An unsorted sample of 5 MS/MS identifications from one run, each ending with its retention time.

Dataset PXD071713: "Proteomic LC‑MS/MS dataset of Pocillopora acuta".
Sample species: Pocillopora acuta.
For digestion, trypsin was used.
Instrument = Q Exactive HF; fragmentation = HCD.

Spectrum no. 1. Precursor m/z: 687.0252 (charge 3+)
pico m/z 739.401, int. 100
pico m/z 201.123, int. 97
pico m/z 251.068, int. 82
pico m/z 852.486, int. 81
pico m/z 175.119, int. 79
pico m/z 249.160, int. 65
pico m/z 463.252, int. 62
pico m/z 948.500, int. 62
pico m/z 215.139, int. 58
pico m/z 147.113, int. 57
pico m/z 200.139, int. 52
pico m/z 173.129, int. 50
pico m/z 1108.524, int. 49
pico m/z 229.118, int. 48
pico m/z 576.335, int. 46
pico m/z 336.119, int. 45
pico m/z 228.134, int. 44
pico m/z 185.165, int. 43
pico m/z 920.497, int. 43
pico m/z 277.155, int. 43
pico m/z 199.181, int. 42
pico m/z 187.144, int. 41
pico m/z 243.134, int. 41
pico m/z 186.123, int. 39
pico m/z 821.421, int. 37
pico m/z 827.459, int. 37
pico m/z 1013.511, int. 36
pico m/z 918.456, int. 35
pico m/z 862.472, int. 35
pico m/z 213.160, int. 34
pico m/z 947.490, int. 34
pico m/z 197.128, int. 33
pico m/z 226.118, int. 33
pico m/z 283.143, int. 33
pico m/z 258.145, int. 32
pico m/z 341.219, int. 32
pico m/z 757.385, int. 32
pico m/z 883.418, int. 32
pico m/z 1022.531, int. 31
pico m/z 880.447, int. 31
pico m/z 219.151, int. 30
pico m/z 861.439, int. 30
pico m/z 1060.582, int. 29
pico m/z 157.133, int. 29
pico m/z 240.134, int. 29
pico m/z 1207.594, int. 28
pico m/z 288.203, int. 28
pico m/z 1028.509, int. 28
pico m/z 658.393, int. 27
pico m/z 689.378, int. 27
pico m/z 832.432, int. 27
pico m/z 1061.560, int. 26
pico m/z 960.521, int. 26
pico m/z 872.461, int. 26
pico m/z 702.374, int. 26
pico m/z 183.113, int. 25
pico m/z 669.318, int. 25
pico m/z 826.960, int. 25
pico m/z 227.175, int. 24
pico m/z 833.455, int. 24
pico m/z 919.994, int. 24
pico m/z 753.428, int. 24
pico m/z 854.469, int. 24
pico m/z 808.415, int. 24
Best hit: YGDAFLRGNNVLYISTQK
ID confidence: 99%
Other candidates: none in contention
Interpreted peaks: 147.113: y1 | 258.145: y2-NH3 | 336.119: b3 | 463.252: y4 | 576.335: y5 | 739.401: y6 | 753.428: y13^2 | 826.960: y14^2 | 827.459: y14^2 iso1 | 852.486: y7 | 862.472: y15^2 | 919.994: y16^2 | 920.497: y16^2 iso1 | 948.500: y17^2 | 1108.524: b10 | 1207.594: b11
Retention time: 34.5 min

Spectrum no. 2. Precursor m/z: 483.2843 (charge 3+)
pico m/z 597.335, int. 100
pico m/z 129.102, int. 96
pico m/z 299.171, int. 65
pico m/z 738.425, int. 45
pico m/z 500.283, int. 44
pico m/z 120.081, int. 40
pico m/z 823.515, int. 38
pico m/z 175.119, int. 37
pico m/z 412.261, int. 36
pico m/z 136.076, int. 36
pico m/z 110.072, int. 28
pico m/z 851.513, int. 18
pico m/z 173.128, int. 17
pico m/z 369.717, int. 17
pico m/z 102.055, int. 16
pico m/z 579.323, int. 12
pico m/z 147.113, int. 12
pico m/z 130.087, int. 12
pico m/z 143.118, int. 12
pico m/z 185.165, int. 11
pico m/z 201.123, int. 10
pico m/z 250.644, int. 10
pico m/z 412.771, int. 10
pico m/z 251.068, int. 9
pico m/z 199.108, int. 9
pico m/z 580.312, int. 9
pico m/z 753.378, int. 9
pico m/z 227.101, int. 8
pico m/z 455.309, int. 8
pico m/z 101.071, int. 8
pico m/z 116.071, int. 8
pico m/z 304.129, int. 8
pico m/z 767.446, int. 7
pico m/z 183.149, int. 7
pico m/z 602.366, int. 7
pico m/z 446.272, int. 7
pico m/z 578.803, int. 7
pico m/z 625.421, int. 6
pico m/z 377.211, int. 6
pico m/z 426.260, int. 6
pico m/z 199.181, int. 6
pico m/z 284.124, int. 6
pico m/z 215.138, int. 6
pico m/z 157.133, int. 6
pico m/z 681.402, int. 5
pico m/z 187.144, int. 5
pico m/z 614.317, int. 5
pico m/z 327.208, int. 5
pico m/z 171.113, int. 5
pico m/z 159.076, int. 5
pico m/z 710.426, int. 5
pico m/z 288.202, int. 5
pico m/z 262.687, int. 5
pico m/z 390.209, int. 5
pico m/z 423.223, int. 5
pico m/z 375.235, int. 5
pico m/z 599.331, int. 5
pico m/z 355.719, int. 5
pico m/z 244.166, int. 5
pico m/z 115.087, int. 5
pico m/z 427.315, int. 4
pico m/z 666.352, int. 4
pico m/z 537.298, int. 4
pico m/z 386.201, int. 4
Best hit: RKGLPEGIPPLDR
ID confidence: 99%
Other candidates: none in contention
Interpreted peaks: 102.055: E immonium | 143.118: internal-GL-CO | 171.113: internal-GL | 175.119: y1 | 199.108: internal-PE-CO | 227.101: internal-PE | 250.644: y4^2 | 284.124: internal-PEG | 299.171: y5^2 | 369.717: b7^2 | 386.201: y3-NH3 | 423.223: internal-PPLD | 426.260: b8^2 | 427.315: a4 | 455.309: b4 | 500.283: y4 | 579.323: y5-H2O | 580.312: y5-NH3 | 597.335: y5 | 681.402: b6 | 710.426: y6 | 738.425: b7 | 767.446: y7 | 823.515: a8 | 851.513: b8
Retention time: 25.7 min

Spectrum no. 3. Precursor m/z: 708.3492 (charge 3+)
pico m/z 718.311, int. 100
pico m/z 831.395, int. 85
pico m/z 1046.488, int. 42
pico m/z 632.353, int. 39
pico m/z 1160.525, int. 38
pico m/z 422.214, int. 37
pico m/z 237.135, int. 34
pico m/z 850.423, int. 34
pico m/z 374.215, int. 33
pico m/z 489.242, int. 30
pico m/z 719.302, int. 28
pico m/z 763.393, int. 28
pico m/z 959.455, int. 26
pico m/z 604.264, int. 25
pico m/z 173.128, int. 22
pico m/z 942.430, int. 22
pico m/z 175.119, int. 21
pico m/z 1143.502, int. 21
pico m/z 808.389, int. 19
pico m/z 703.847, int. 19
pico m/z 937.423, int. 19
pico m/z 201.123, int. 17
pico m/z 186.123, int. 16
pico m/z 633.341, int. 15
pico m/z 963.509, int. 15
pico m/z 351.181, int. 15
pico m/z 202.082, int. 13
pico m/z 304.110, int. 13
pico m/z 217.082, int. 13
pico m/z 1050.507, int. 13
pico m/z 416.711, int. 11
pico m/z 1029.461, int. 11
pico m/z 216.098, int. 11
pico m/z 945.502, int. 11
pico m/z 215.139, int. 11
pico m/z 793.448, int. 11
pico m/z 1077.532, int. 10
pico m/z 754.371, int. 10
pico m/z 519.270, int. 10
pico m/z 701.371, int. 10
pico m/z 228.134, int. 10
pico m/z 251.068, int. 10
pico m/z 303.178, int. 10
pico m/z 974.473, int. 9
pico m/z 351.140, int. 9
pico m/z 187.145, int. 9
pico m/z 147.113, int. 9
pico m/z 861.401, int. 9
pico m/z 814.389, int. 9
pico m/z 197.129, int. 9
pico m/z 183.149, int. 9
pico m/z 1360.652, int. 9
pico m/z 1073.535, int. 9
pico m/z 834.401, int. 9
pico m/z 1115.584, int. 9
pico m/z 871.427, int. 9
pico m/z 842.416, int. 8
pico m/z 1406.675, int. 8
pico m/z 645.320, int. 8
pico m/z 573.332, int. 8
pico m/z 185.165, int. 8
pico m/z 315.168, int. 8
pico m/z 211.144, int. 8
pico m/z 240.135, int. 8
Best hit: VHNAPIMSLNSQLNDDAQR
ID confidence: 99%
Other candidates: none in contention
Interpreted peaks: 173.128: internal-SL-CO | 175.119: y1 | 183.149: internal-PI-CO | 201.123: internal-SL | 202.082: internal-NS | 211.144: internal-PI | 216.098: internal-SQ | 228.134: internal-LN | 237.135: b2 | 303.178: y2 | 315.168: internal-SLN | 351.181: b3 | 374.215: y3 | 416.711: b8-H2O^2 | 422.214: b4 | 489.242: y4 | 519.270: b5 | 604.264: y5 | 632.353: b6 | 718.311: y6 | 763.393: b7 | 831.395: y7 | 842.416: y15-H2O^2 | 850.423: b8 | 942.430: y8-NH3 | 945.502: b9-H2O | 959.455: y8 | 963.509: b9 | 1029.461: y9-NH3 | 1046.488: y9 | 1143.502: y10-NH3 | 1160.525: y10 | 1360.652: y12
Retention time: 28.0 min

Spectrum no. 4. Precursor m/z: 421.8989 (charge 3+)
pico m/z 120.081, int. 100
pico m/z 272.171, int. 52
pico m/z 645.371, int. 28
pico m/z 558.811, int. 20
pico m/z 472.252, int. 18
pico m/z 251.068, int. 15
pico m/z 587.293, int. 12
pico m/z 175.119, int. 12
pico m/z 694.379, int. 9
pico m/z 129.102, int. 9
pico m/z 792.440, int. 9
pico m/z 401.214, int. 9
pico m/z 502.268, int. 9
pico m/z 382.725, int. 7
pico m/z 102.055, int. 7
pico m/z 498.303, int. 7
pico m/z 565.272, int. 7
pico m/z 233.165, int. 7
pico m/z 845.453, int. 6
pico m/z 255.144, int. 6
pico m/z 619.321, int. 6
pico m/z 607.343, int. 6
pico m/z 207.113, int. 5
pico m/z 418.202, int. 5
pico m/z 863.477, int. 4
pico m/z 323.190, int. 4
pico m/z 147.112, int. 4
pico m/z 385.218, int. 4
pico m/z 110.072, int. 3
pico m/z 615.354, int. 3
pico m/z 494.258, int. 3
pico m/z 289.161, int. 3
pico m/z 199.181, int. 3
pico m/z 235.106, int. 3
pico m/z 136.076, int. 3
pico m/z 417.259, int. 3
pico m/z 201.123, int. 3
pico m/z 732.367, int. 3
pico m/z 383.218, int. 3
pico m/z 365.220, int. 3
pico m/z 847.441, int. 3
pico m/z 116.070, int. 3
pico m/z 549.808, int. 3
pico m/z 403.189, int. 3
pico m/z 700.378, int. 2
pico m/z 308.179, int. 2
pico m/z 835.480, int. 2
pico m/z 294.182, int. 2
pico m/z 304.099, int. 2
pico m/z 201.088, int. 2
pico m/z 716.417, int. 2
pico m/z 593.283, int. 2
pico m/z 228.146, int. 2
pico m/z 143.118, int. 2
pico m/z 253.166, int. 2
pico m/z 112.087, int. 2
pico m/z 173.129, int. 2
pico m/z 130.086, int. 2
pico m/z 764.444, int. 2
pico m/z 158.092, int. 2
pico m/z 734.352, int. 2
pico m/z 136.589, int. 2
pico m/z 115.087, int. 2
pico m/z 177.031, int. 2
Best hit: FLRLDFAEPR
ID confidence: 99%
Other candidates: none in contention
Interpreted peaks: 102.055: E immonium | 112.087: R-NH3 immonium | 120.081: F immonium | 136.589: y2^2 | 158.092: y1-NH3 | 175.119: y1 | 201.088: internal-AE | 233.165: a2 | 255.144: y2-NH3 | 272.171: y2 | 323.190: b5^2 | 385.218: internal-RLD | 401.214: y3 | 417.259: b3 | 472.252: y4 | 498.303: internal-LRLD | 502.268: y8^2 | 549.808: y9-H2O^2 | 558.811: y9^2 | 619.321: y5 | 645.371: b5 | 734.352: y6 | 764.444: a6 | 792.440: b6 | 835.480: a7 | 863.477: b7
Retention time: 34.2 min

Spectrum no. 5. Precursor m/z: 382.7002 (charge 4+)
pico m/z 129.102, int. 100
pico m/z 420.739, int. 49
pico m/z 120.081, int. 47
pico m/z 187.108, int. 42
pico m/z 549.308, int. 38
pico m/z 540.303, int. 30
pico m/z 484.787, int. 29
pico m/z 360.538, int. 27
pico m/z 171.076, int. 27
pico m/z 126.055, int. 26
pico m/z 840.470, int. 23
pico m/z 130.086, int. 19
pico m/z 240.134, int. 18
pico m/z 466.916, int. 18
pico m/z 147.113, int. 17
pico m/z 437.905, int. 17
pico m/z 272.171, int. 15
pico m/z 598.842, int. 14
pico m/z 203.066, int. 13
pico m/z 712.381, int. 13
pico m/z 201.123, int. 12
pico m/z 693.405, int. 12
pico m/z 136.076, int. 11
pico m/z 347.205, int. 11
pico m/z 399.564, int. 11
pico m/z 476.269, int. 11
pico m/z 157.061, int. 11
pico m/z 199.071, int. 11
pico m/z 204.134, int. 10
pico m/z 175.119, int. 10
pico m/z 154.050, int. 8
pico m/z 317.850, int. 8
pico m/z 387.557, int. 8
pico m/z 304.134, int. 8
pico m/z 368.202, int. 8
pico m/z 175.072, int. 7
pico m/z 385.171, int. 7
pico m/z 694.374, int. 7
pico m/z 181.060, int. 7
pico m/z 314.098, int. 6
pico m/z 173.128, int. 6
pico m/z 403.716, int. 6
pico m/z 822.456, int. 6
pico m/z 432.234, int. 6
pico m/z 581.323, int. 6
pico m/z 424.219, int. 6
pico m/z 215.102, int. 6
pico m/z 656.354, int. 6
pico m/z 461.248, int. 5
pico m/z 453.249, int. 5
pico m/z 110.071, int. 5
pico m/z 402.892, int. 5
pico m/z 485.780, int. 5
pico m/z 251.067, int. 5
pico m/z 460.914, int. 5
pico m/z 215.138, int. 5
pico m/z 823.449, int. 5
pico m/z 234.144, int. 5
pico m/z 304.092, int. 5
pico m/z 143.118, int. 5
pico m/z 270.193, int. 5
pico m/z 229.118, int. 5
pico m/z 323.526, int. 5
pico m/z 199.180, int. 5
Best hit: ESDVEKFLRGYGK
ID confidence: 99%
Other candidates: none in contention
Interpreted peaks: 120.081: F immonium | 129.102: y1-H2O | 130.086: y1-NH3 | 136.076: Y immonium | 147.113: y1 | 175.072: internal-SD-CO | 187.108: y2-NH3 | 199.071: b2-H2O | 201.123: internal-VE-CO | 203.066: internal-SD | 204.134: y2 | 215.102: internal-DV | 229.118: internal-VE | 270.193: internal-LR | 314.098: b3-H2O | 323.526: y8^3 | 347.205: y6^2 | 399.564: y10^3 | 420.739: y7^2 | 424.219: y4 | 437.905: y11^3 | 466.916: y12^3 | 476.269: y8-NH3^2 | 484.787: y8^2 | 540.303: y9-H2O^2 | 549.308: y9^2 | 598.842: y10^2 | 656.354: y11^2 | 693.405: y6 | 823.449: y7-NH3 | 840.470: y7
Retention time: 29.3 min